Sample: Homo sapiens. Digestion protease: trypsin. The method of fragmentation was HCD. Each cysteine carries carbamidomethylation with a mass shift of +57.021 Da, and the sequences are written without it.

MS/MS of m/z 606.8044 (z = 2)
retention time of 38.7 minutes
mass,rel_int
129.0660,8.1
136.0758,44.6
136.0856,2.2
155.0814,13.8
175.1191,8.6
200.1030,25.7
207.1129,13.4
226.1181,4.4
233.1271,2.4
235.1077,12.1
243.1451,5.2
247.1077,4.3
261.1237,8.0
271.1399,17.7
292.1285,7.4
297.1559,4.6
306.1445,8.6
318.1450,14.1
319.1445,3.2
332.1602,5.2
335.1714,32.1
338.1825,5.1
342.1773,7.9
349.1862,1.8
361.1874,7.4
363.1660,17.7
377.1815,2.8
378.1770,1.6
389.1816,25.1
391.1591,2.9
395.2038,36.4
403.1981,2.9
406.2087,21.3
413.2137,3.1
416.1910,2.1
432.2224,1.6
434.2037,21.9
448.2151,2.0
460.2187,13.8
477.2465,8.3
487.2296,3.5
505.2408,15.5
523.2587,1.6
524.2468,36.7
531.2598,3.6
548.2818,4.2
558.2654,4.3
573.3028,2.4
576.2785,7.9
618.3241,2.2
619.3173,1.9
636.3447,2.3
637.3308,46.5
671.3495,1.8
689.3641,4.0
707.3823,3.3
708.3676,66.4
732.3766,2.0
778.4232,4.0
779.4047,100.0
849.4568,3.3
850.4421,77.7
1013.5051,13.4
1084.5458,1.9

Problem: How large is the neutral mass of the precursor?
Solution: 1211.594 Da; that is (m/z − 1.00728) times 2.

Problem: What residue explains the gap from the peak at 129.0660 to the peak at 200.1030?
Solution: The two peaks differ by 71.0370; this matches alanine (A), residue mass 71.0371.

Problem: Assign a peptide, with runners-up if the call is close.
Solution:
1. AGAYAAALQ[+0.9840]GYR	99%

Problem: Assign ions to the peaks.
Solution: y(1)+ = 175.1191, y(2)+ = 338.1825, y(3)+ = 395.2038, y(4)+ = 524.2468, y(5)+ = 637.3308, y(6)+ = 708.3676, y(7)+ = 779.4047, y(8)+ = 850.4421, y(9)+ = 1013.5051, y(10)+ = 1084.5458, b(2)+ = 129.0660, b(3)+ = 200.1030, b(4)+ = 363.1660, b(5)+ = 434.2037, b(6)+ = 505.2408, b(7)+ = 576.2785, b(8)+ = 689.3641, y(3)-NH3+ = 378.1770, b(5)-H2O+ = 416.1910, b(6)-H2O+ = 487.2296, b(7)-H2O+ = 558.2654, b(8)-H2O+ = 671.3495, a(4)+ = 335.1714, a(5)+ = 406.2087, a(6)+ = 477.2465, a(7)+ = 548.2818, int(AY-CO) = 207.1129, int(AY) = 235.1077, int(GAY) = 292.1285, int(AYA) = 306.1445, int(AYAA) = 377.1815, Y immonium = 136.0758

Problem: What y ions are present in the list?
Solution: y1, y2, y3, y4, y5, y6, y7, y8, y9 and y10.

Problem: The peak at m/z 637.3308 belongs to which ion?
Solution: For m/z 637.3308, the assignment is y(5)+: the last 5 residues (LQGYR), charge 1+.

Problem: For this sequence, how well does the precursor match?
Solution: Against the calculated m/z of 606.8040, the error is +0.6 ppm.

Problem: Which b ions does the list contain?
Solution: b2, b3, b4, b5, b6, b7 and b8.